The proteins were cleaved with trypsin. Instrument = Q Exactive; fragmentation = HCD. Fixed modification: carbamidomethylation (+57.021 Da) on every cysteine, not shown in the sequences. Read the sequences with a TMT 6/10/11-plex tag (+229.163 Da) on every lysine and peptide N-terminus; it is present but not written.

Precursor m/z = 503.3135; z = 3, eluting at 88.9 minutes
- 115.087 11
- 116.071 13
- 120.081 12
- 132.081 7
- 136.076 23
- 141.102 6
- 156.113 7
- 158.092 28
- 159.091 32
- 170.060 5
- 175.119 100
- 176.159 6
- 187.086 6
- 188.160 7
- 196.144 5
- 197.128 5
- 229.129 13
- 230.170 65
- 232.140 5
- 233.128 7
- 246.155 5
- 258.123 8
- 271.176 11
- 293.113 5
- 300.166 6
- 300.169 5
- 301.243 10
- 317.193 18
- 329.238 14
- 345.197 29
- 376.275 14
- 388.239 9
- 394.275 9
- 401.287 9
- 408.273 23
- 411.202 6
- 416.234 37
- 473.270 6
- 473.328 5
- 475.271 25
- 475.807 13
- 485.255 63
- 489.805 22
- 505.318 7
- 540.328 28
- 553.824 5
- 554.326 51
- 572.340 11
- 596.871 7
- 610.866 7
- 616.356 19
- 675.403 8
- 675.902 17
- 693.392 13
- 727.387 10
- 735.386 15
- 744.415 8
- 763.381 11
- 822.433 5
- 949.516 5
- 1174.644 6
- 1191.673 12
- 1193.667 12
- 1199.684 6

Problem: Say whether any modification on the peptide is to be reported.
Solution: No, there is none to report.

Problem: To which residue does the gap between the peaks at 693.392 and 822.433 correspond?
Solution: That is a gap of 129.041, so it matches glutamate (E) (residue mass 129.043).

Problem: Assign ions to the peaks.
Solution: 175.119 -> y1 +R, 401.287 -> y3 +LL, 693.392 -> y5 +YE, 822.433 -> y6 +E, 329.238 -> b1 +V, 408.273 -> b3++ +KE, 489.805 -> b4++ +Y, 554.326 -> b5++ +E, 610.866 -> b6++ +L, 158.092 -> y1-NH3, 271.176 -> y2-NH3, 301.243 -> a1, 136.076 -> immonium Y, 230.170 -> cleaved tag

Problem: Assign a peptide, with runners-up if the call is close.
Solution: VKEYELLR [almost certain]

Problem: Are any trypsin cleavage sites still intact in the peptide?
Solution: The chain stayed uncut after K2, which makes 1.